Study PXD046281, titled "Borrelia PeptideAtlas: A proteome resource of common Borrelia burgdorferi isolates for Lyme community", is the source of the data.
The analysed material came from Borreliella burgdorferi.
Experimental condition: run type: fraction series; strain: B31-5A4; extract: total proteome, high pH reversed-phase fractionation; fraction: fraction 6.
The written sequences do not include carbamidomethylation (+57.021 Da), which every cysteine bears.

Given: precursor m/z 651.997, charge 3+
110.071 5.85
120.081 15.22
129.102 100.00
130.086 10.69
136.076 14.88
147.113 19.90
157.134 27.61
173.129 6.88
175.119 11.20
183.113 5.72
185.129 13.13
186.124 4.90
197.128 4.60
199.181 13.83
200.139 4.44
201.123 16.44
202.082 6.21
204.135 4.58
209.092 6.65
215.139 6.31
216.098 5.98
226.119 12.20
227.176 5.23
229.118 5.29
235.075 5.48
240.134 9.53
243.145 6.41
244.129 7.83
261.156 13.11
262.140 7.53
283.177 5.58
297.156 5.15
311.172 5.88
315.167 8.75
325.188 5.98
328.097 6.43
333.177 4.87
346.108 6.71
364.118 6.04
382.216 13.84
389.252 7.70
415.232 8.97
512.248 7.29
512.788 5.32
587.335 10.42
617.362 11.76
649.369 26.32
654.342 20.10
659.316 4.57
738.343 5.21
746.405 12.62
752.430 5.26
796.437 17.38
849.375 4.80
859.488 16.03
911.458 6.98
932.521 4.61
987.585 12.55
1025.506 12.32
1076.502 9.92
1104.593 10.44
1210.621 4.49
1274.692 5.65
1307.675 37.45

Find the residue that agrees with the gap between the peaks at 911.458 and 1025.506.
Between the peaks lies a gap of 114.048, matching asparagine (N), for which the residue mass is 114.043.

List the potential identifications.
ALESM(ox)VPGKNDFPYTIR
Confidence in the match: firm
Competing matches: nothing close

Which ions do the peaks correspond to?
175.119,y1
389.252,y3
649.369,y5
325.188,y5++
796.437,y6
911.458,y7
1025.506,y8
1210.621,y10
1307.675,y11
654.342,y11++
185.129,b2
186.124,y3-H2O++
157.134,a2
283.177,PGK internal
346.108,ESM(ox)-H2O internal
364.118,ESM(ox) internal
512.248,PGKND internal
659.316,PGKNDF internal
120.081,imm(F)
136.076,imm(Y)

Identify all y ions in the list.
y1, y3, y5, y6, y7, y8, y10 and y11.